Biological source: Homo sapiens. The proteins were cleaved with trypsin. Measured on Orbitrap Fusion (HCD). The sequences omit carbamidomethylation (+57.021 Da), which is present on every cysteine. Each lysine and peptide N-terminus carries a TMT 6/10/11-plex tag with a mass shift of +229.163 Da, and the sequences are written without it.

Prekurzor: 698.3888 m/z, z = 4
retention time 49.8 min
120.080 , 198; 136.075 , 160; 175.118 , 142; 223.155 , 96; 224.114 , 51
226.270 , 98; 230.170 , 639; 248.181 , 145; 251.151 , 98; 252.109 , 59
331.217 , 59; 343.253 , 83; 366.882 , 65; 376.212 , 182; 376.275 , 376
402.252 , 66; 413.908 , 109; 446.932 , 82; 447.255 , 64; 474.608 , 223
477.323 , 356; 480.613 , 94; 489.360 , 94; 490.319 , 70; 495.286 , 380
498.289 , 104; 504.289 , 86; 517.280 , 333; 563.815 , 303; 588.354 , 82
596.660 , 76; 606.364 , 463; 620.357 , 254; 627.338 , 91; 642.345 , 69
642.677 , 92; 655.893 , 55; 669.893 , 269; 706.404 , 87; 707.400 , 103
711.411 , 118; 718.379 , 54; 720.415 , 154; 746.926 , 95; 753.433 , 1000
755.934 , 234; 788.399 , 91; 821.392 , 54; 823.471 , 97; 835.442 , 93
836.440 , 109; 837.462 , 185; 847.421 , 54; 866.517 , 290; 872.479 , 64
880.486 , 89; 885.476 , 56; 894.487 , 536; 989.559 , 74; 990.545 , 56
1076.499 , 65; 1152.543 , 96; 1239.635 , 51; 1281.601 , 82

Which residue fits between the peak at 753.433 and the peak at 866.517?
Gap of 113.084 observed, consistent with residue mass 113.084 for leucine or isoleucine (L/I).

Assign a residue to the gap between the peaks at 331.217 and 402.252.
They sit 71.035 apart, and that matches alanine (A) (residue mass 71.037).

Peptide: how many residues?
A total of 18 residues.

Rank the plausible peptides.
* TAN[Deamidated]KDHLVTAYNHLFETK	almost certain

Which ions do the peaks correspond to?
120.08	imm F
136.08	imm Y
223.16	int(HL-CO)
224.11	int(NH-CO)
230.17	cleaved tag
251.15	int(HL)
252.11	int(NH)
331.22	b_1+
376.21	b_6+++
376.28	y_1+
402.25	b_2+
413.91	b_7+++
446.93	b_8+++
477.32	y_2+
480.61	b_9+++
495.29	b_5++
504.29	b_10+++
517.28	b_3+
563.82	b_6++
588.35	y_3-H2O+
596.66	b_12+++
606.36	y_3+
620.36	b_7++
642.35	b_13+++
642.68	b_13+++ iso1
669.89	b_8++
711.41	b_9-H2O++
718.38	y_10-NH3++
720.42	b_9++
746.93	b_10-H2O++
753.43	y_4+
755.93	b_10++
837.46	b_11++
866.52	y_5+
885.48	b_12-H2O++
894.49	b_12++
989.56	b_5+